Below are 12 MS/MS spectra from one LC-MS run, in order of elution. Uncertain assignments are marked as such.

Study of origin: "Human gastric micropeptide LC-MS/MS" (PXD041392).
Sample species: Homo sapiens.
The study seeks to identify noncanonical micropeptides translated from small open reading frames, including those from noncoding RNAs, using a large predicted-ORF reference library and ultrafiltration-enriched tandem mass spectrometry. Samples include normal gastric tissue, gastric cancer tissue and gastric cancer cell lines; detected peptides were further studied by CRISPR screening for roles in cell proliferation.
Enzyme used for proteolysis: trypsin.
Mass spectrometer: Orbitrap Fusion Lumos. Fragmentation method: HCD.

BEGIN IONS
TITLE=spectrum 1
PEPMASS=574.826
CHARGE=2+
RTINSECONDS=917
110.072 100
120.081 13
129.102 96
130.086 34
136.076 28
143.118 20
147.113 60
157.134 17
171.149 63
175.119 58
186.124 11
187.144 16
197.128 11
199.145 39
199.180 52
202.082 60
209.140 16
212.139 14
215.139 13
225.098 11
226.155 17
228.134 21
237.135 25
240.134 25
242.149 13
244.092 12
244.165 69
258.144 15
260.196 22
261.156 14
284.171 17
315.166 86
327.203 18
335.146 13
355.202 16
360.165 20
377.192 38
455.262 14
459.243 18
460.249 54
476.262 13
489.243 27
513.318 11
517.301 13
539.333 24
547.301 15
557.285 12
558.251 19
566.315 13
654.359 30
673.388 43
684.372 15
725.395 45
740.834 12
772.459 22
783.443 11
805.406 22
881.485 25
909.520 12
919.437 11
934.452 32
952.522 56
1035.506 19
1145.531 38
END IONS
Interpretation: [Delta:H(2)C(2)]-VNHVTLSQPK 85%
Species: Homo sapiens
Labelled peaks: imm. H (110.072); y1-H2O (129.102); y1-NH3 (130.086); y1 (147.113); a2 (212.139); y2-H2O (226.155); b2 (240.134); y2 (244.165); y3-NH3 (355.202); b3-NH3 (360.165); b3 (377.192); y8++ (455.262); b4 (476.262); p-NH3++ (566.315); y6 (673.388); y7 (772.459); y8 (909.520)

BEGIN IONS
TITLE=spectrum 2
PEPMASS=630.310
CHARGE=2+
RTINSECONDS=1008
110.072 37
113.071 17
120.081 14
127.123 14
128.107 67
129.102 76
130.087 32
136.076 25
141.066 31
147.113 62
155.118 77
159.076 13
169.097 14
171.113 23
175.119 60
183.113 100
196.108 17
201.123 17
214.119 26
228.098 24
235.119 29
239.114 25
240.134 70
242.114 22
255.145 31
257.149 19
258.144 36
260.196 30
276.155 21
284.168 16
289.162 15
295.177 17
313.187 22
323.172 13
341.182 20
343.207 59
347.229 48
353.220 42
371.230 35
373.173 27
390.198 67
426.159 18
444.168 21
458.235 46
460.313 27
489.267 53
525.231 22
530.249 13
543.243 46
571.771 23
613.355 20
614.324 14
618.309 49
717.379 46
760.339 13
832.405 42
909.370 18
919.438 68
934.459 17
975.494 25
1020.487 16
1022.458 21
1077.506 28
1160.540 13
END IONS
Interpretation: [Delta:H(2)C(2)]-VGGTSDVEVNEK 85%
Species: Homo sapiens
Labelled peaks: y1-H2O (129.102); y1-NH3 (130.087); int. GT-H2O (141.066); y1 (147.113); a2 (155.118); int. GT (159.076); b2 (183.113); int. VN (214.119); b3 (240.134); y2-H2O (258.144); y2 (276.155); a4 (313.187); b4-H2O (323.172); b4 (341.182); y3-NH3 (373.173); y3 (390.198); y4 (489.267); b6-H2O (525.231); y10-H2O++ (530.249); b6 (543.243); y5 (618.309); y6 (717.379); y7 (832.405); y8 (919.438); y9 (1020.487); y10 (1077.506)

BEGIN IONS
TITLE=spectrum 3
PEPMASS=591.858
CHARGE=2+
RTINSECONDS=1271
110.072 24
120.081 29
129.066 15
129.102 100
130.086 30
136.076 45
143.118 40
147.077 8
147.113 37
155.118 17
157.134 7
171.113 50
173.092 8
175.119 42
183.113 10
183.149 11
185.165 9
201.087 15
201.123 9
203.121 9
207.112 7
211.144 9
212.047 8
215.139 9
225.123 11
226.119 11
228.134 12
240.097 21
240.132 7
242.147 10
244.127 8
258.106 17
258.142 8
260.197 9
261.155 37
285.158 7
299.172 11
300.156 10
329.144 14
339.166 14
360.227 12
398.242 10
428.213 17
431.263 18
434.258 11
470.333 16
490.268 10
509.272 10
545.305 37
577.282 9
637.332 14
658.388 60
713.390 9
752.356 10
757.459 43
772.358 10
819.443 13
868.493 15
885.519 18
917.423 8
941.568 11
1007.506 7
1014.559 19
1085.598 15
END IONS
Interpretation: [Delta:H(2)C(2)]-SKEQLTPLIK 35%
Labelled peaks: y1-H2O (129.102); y1-NH3 (130.086); y1 (147.113); b2-NH3 (225.123); b2 (242.147); y2 (260.197); y4 (470.333); b6 (713.390); y8 (941.568)

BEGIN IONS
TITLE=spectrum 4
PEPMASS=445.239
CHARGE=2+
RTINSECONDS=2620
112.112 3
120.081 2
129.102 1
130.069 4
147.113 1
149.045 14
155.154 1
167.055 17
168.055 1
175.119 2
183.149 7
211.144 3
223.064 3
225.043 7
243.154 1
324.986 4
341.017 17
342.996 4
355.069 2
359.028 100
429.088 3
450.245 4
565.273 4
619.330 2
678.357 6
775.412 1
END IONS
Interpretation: [Delta:H(2)C(2)]-MLTELEK 40%
Labelled peaks: y1-H2O (129.102); a1 (130.069); y1 (147.113); a2 (243.154); y5 (619.330)

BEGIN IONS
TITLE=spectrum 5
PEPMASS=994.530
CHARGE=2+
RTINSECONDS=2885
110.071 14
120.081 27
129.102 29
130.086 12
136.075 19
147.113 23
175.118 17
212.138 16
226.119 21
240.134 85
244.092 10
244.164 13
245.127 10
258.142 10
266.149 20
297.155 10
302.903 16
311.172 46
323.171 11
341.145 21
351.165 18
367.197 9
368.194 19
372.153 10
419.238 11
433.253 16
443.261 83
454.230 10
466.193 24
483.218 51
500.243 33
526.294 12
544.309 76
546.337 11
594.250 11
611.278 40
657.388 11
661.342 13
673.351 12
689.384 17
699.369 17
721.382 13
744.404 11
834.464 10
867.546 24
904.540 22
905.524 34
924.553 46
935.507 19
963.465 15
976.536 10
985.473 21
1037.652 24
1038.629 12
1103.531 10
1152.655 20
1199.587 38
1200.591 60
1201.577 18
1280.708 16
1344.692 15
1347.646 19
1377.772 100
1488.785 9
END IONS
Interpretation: [Delta:H(2)C(2)]-VNAGDQPGADLGPLITPQAK 85%
Species: Homo sapiens
Labelled peaks: y1-H2O (129.102); y1-NH3 (130.086); y1 (147.113); a2 (212.138); int. QP (226.119); b2 (240.134); int. DQ (244.092); int. PQA (297.155); b3 (311.172); int. DQP (341.145); b4-NH3 (351.165); b4 (368.194); int. AGDQ (372.153); y4 (443.261); int. PGADL (454.230); b5-NH3 (466.193); b5 (483.218); y5-H2O (526.294); y5 (544.309); b6-NH3 (594.250); b6 (611.278); y6 (657.388); y14++ (689.384); y15-H2O++ (744.404); y9 (924.553); y11 (1152.655); y13 (1280.708); y14 (1377.772); y15-NH3 (1488.785)

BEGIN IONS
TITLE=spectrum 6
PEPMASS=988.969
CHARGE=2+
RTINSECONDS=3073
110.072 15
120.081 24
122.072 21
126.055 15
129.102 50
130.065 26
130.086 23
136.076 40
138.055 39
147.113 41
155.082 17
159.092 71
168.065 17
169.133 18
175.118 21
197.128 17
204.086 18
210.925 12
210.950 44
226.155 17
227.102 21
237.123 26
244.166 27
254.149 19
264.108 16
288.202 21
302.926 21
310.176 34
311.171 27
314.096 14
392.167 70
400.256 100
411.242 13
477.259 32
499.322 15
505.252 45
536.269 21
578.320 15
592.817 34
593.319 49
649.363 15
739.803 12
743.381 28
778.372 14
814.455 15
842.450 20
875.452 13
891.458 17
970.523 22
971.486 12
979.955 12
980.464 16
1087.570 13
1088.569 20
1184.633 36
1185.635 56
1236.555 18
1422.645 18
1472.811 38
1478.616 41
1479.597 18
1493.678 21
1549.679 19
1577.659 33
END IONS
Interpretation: SPGELAWDAAEEAEVPGVK + a sodium ion in place of a proton (+21.982 Da) (site open) 40%
Labelled peaks: y1-H2O (129.102); y1-NH3 (130.086); y1 (147.113); imm. W (159.092); int. VPG (254.149); y4 (400.256); y5 (499.322); p-H2O++ (979.955); p-NH3++ (980.464); y12 (1236.555); y13 (1422.645); b14 (1478.616); y14 (1493.678); a15 (1549.679); b15 (1577.659)

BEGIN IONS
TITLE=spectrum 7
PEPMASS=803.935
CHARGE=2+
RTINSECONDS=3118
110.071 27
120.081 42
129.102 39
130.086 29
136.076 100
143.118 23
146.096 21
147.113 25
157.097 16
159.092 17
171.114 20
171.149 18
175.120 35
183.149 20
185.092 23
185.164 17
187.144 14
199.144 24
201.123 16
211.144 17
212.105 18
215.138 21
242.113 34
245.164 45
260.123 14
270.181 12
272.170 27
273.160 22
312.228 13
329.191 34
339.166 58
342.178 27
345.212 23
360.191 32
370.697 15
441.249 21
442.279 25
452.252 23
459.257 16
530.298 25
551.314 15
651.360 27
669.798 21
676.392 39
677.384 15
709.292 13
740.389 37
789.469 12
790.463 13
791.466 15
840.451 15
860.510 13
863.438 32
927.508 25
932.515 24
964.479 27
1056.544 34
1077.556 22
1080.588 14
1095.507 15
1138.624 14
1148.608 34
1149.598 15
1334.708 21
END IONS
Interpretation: [Delta:H(2)C(2)]-VFSVAITPDHLEPR 85%
Species: Homo sapiens
Labelled peaks: imm. H (110.071); imm. F (120.081); y1 (175.120); a2 (245.164); y2 (272.170); b2 (273.160); b3-H2O (342.178); b3 (360.191); b4-H2O (441.249); b4 (459.257); b5 (530.298); y5 (651.360); y7 (863.438); y8 (964.479); y9 (1077.556); y10 (1148.608); y12 (1334.708)

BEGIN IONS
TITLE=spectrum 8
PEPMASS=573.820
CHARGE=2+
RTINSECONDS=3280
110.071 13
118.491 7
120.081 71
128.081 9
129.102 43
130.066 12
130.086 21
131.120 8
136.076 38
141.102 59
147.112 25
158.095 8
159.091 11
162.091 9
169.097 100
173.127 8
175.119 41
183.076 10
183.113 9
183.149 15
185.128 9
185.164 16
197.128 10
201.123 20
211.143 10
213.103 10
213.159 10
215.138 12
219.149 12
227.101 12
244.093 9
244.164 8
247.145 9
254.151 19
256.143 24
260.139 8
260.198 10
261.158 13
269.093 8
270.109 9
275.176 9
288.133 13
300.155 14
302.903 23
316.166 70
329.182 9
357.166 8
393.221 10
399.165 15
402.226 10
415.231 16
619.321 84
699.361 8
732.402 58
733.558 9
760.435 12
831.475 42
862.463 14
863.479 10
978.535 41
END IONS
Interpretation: [Delta:H(2)C(2)]-AAFVLPEFAR 85%
Species: Homo sapiens
Labelled peaks: imm. F (120.081); a2 (141.102); y1-NH3 (158.095); b2 (169.097); y1 (175.119); int. LP-CO (183.149); int. VL-CO (185.164); int. LP (211.143); int. VL (213.159); int. FV-CO (219.149); int. PE (227.101); int. FV (247.145); b3 (316.166); y3 (393.221); b4 (415.231); y5 (619.321); y6 (732.402); y7 (831.475); y8 (978.535)

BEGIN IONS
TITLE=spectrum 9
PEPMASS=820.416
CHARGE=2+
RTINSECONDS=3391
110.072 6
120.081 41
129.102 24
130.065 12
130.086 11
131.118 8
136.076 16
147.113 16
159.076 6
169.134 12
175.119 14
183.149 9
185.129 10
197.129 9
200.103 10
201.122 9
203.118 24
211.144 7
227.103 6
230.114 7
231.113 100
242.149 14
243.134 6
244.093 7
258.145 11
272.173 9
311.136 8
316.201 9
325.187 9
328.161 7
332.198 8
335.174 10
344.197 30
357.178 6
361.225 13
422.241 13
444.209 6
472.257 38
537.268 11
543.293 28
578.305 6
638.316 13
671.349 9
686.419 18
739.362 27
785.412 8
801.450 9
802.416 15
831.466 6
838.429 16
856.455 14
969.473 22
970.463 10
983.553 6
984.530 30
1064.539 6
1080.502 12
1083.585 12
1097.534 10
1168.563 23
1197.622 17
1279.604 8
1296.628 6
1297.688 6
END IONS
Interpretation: [Delta:H(2)C(2)]-FGIQAQMVTTDFQK 90%
Species: Homo sapiens
Labelled peaks: imm. F (120.081); y1-H2O (129.102); y1-NH3 (130.086); y1 (147.113); int. QA (200.103); int. VT (201.122); a2 (203.118); b2 (231.113); int. IQ (242.149); y2-NH3 (258.145); a3 (316.201); int. QAQ (328.161); b3 (344.197); y3 (422.241); b4 (472.257); y4 (537.268); b5 (543.293); y5 (638.316); b6 (671.349); y6 (739.362); y7 (838.429); y8 (969.473); y9-NH3 (1080.502); y9 (1097.534); y10 (1168.563); y11-NH3 (1279.604); y11 (1296.628)

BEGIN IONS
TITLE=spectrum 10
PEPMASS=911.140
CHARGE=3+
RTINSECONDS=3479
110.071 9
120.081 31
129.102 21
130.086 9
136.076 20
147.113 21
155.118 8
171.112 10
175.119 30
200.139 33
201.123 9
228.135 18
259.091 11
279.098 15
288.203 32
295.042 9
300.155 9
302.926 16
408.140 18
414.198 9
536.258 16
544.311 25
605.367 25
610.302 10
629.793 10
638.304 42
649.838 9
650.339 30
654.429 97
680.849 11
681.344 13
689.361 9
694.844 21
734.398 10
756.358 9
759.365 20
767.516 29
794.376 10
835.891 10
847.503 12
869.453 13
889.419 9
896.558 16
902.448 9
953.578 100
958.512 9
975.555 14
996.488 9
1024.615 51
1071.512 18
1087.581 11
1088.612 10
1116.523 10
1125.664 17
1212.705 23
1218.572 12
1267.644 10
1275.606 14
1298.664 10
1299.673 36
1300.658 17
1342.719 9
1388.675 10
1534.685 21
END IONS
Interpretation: KTFSHELS[Formyl]DFGLESTAGEIPVVAIR 15%; alternatively KTFS[Formyl]HELSDFGLESTAGEIPVVAIR 15%; alternatively KT[Formyl]FSHELSDFGLESTAGEIPVVAIR 5%
Labelled peaks under the best match: imm. H (110.071); imm. F (120.081); y1 (175.119); y2 (288.203); int. GLE (300.155); y6 (654.429); y7 (767.516); y8 (896.558); y9 (953.578); y10 (1024.615); y11 (1125.664); y12 (1212.705)

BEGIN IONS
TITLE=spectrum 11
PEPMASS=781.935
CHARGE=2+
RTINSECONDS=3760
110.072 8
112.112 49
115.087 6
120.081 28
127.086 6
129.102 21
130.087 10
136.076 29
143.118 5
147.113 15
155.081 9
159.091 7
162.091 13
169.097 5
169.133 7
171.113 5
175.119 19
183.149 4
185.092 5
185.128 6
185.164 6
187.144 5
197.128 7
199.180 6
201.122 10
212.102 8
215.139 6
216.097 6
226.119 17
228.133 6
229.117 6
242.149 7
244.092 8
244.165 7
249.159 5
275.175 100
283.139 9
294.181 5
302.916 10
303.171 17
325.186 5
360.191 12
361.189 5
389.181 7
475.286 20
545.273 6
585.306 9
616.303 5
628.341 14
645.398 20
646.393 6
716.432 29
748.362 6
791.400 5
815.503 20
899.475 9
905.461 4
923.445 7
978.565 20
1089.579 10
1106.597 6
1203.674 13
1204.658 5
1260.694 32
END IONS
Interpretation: [Delta:H(2)C(2)]-YLGPQYVAGITNLK 85%
Species: Homo sapiens
Labelled peaks: int. GP-CO (127.086); y1-H2O (129.102); y1-NH3 (130.087); imm. Y (136.076); int. LG-CO (143.118); y1 (147.113); int. GP (155.081); a1 (162.091); int. LG (171.113); int. IT-CO (187.144); int. IT-H2O (197.128); int. IT (215.139); int. TN (216.097); int. PQ (226.119); int. NL (228.133); int. AGI (242.149); a2 (275.175); int. GPQ (283.139); b2 (303.171); b3 (360.191); int. PQY (389.181); y4 (475.286); b5 (585.306); y6 (645.398); y7 (716.432); b6 (748.362); y8 (815.503); y9 (978.565); y10-NH3 (1089.579); y11 (1203.674); y12 (1260.694)

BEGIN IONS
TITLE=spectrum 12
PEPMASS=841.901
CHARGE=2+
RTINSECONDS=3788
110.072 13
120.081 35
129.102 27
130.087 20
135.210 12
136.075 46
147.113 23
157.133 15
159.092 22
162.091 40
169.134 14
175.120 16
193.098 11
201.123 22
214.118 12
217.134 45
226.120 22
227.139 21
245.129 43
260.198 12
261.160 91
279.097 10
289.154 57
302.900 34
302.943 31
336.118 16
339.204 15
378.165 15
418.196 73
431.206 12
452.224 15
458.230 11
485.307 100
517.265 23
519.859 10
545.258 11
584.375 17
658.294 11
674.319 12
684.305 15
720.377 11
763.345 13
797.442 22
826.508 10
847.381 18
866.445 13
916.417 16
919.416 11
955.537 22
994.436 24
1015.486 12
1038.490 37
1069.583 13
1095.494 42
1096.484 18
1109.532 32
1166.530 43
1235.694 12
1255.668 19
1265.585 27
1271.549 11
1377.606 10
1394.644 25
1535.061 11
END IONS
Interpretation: [Delta:H(2)C(2)]-VYEVATFYTMYNR 80%
Labelled peaks: imm. F (120.081); imm. Y (136.075); y1 (175.120); a2 (261.160); b2 (289.154); b3 (418.196); y3 (452.224); b4 (517.265); y5 (684.305); y6 (847.381); y7 (994.436); y8 (1095.494); y9 (1166.530); y10 (1265.585); y11-NH3 (1377.606); b11 (1394.644)